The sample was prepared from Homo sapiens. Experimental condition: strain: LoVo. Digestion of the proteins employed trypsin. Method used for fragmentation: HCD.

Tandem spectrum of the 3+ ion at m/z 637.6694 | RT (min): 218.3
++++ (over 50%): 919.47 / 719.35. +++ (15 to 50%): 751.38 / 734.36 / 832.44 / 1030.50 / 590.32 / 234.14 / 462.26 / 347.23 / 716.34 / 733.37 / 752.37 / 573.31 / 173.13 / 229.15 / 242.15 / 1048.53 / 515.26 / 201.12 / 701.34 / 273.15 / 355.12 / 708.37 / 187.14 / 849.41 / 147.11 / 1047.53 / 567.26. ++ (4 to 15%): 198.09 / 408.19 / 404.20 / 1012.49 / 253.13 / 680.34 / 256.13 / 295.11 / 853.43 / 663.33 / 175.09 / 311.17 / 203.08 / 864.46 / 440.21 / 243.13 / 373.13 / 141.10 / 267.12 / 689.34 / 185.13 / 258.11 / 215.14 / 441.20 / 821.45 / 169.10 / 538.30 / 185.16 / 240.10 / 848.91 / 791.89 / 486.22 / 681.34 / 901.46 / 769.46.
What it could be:
  [Carbamyl]-TKMYLALQSLEQDLSK, probability 0.99
Mods: carbamylation on the N-terminus
Elemental formula: C83H139N21O28S
Matched intensity: 70%
Cleavages seen: 14 of 15
Species: Homo sapiens
Peak annotations: {"y(1)": 147.11, "int. SL-CO": 173.13, "int. LA": 185.13, "int. SL": 201.12, "int. LE-CO": 215.14, "y(2)": 234.14, "int. EQ-H2O": 240.10, "int. LQ": 242.15, "int. LE": 243.13, "b(2)-NH3": 256.13, "int. EQ": 258.11, "int. MY-CO": 267.12, "b(2)": 273.15, "int. MY": 295.11, "y(3)": 347.23, "int. EQD-H2O": 355.12, "int. EQD": 373.13, "b(3)": 404.20, "int. MYL": 408.19, "y(4)": 462.26, "int. LEQD": 486.22, "y(9)-H2O++": 515.26, "b(4)": 567.26, "y(5)": 590.32, "b(5)": 680.34, "y(6)-H2O": 701.34, "y(6)": 719.35, "b(6)-H2O": 733.37, "b(6)-NH3": 734.36, "b(6)": 751.38, "y(7)": 832.44, "b(7)": 864.46, "y(8)-H2O": 901.46, "y(8)": 919.47, "y(9)-NH3": 1030.50, "y(9)": 1047.53}